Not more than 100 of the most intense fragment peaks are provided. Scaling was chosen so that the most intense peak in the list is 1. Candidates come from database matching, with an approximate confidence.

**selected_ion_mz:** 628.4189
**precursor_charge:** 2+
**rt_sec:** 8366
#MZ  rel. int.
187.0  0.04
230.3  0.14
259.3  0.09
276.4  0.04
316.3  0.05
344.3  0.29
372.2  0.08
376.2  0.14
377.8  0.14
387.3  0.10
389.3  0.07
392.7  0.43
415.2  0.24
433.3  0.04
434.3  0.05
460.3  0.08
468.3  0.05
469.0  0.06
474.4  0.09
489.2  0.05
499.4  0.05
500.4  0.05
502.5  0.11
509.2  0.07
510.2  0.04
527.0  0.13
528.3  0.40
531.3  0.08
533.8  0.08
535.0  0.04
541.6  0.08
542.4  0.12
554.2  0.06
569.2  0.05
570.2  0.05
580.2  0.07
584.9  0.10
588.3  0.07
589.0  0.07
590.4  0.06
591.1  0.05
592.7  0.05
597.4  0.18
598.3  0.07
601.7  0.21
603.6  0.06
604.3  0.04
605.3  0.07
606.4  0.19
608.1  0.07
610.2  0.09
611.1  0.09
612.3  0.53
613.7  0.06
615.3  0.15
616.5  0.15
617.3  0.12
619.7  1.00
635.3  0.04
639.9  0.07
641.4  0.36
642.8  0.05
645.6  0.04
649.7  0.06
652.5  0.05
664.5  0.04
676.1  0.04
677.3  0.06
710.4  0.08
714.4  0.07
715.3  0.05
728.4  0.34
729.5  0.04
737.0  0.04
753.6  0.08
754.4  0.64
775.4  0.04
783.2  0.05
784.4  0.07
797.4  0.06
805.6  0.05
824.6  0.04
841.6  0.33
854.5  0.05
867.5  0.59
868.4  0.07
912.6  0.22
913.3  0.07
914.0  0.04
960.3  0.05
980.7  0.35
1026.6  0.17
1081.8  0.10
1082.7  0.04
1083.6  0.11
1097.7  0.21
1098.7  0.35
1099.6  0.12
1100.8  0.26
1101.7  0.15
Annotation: 389.3 (y(3)); 615.3 (y(5)); 728.4 (y(6)); 841.6 (y(7)); 912.6 (y(8)); 344.3 (b(1)); 415.2 (b(2)); 528.3 (b(3)); 641.4 (b(4)); 754.4 (b(5)); 867.5 (b(6)); 980.7 (b(7)); 1081.8 (b(8)); 372.2 (y(3)-NH3); 597.4 (y(5)-H2O); 710.4 (y(6)-H2O); 824.6 (y(7)-NH3); 387.3 (a(2)); 619.7 (p-H2O^2+); 598.3 (y(5)-H2O M+1); 729.5 (y(6) M+1); 868.4 (b(6) M+1); 1082.7 (b(8) M+1)
Proposed peptide: (+229.16)-NAILLLLTR, 0.99
Modified residues: a TMT 6/10/11-plex tag on the N-terminus; Mass error: +0.5 ppm; Backbone bonds with an ion: 8 of 8; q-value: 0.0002; Protein: IQ motif (PAPYR_3025, A0ABQ8UNM7); Taxon: Paratrimastix pyriformis; Measured neutral mass: 1254.823 Da; Order not fixed by the main ion series: none

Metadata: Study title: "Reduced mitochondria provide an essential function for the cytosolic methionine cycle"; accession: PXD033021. Source species: Paratrimastix pyriformis. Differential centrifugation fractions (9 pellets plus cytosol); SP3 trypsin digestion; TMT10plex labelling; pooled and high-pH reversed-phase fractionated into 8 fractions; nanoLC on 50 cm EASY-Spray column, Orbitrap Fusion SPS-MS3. Experimental condition: material: cells; tmt channels: differential centrifugation subcellular fractions (LOPIT). The protease used was trypsin. Spectra from Orbitrap Fusion, fragmentation method CID. Low-resolution MS/MS; allow 0.5 m/z on fragment masses.